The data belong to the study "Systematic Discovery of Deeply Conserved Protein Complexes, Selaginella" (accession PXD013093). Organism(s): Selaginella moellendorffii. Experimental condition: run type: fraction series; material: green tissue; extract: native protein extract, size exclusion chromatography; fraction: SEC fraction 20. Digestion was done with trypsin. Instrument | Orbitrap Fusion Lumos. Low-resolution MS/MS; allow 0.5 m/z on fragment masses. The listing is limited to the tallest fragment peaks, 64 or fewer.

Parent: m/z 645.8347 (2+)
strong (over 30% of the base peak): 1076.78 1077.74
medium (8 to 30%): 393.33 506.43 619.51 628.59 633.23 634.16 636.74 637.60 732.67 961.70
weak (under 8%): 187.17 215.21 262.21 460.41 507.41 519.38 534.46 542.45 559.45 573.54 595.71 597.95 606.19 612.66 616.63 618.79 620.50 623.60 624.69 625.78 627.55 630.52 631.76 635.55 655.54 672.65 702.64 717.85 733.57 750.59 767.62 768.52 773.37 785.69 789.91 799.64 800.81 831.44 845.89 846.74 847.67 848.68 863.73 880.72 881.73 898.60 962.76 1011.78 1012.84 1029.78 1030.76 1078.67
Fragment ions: {"y3 +MDK": 393.33, "y4 +L": 506.43, "y5 +L": 619.51, "y6 +I": 732.67, "y7 +D": 847.67, "y8 +N": 961.70, "y9 +D": 1076.78, "b5": 559.45, "b6 +I": 672.65, "b7 +L": 785.69, "b8 +L": 898.60, "b9 +M": 1029.78, "b5-NH3": 542.45, "b6-NH3": 655.54, "b7-H2O": 767.62, "b8-H2O": 880.72, "b9-H2O": 1011.78, "p-H2O^2": 636.74, "y4 isotope": 507.41, "y5 isotope": 620.50, "y6 isotope": 733.57, "y7 isotope": 848.68, "y8 isotope": 962.76, "b9-H2O isotope": 1012.84, "b9 isotope": 1030.76, "y9 isotope": 1077.74}
Suggested sequence: TIDNDILLMDK (99%)
Mods: none; Monoisotopic mass: 1289.6537 Da; Error: +0.9 ppm; Intensity explained: 63%; Neutral mass: 1289.655 Da; Order taken from the database: T1-I2, D10-K11